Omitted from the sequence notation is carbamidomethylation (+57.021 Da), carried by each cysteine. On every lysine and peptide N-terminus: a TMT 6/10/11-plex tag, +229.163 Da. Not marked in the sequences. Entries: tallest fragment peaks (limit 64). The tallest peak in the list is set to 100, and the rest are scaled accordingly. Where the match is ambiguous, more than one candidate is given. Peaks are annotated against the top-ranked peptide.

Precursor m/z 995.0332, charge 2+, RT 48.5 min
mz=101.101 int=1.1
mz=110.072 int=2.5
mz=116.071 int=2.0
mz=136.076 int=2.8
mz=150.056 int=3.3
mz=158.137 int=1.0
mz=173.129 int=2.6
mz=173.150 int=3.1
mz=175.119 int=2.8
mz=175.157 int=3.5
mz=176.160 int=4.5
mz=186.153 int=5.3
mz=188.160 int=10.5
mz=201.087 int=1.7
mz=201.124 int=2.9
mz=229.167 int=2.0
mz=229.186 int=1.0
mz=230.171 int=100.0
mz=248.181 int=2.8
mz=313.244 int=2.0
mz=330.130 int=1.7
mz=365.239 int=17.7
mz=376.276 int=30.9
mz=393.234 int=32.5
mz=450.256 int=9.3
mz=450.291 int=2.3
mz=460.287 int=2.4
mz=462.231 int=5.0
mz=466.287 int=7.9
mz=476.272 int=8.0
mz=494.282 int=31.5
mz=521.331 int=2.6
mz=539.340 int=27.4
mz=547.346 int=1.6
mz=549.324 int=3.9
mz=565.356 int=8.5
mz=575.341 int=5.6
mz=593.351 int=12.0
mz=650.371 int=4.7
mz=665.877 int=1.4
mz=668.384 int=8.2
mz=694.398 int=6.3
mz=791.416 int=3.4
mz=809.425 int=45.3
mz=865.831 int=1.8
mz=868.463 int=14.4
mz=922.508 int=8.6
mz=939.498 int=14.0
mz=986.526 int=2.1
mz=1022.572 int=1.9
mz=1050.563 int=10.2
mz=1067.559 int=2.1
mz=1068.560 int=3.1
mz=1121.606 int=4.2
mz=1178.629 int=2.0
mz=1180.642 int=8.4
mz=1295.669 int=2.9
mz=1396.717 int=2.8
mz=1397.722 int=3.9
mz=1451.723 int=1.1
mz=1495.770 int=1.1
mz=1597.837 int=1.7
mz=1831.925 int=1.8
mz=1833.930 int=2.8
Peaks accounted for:
136.076	Y immonium
173.129	internal TV-CO
201.087	internal GE(+14.02)
201.124	internal TV
230.171	tag ion
330.130	internal GE(+14.02)E
365.239	a1
376.276	y1
393.234	b1
466.287	a2
476.272	b2-H2O
494.282	b2
521.331	y2-H2O
539.340	y2
565.356	a3
575.341	b3-H2O
593.351	b3
650.371	y3-H2O
668.384	y3
694.398	b4
791.416	b5-H2O
809.425	b5
868.463	y5
922.508	b6
939.498	y6
986.526	precursor-NH3^2+
1022.572	a7
1050.563	b7
1067.559	y7
1121.606	b8
1178.629	b9
1180.642	y8
1295.669	y9
1396.717	y10
1397.722	y10 isotope
Candidates: {"YTVTDLQAGE(+14.02)EYK": "90%"}
Mods: methylation on E10; Cleavages seen: 12 of 12; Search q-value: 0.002; Source protein: Titin (Ttn, A2ASS6); Precursor neutral mass: 1988.052 Da; Order taken from the database: none

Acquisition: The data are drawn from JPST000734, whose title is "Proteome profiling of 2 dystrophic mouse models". The biological source of the sample is Mus musculus. Digestion was done with trypsin. Acquired on Q Exactive with HCD.